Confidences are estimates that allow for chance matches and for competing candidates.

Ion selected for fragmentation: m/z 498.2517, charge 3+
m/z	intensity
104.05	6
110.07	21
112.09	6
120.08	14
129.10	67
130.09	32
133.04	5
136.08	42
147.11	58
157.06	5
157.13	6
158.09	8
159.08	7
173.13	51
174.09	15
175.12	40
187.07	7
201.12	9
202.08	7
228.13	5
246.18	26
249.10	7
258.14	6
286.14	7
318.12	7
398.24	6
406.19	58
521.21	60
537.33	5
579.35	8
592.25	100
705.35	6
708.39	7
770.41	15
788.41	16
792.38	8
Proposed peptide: SSKIEGVSIADAC[Carbamidomethyl]R [90%]
Elemental formula: C60H105N19O23S; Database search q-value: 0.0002; Observed mass: 1491.733 Da; Order taken from the database: S1-V7, A12-C13
Peaks accounted for:
* 112.09 = immonium R-NH3
* 133.04 = immonium C(cam)
* 157.06 = b2-H2O+
* 158.09 = y1-NH3+
* 159.08 = internal EG-CO
* 173.13 = internal SI-CO
* 175.12 = y1+
* 187.07 = internal EG
* 201.12 = internal SI
* 286.14 = b3-NH3+
* 318.12 = y2-NH3+
* 398.24 = b4-H2O+
* 406.19 = y3+
* 521.21 = y4+
* 592.25 = y5+
* 705.35 = y6+
* 770.41 = b8-H2O+
* 788.41 = b8+
* 792.38 = y7+

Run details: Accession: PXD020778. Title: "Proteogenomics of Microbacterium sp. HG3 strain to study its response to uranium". The sample under study is from Microbacterium sp. The sample: strain: HG3. Digestion enzyme: trypsin. The measurements were made on Q Exactive HF.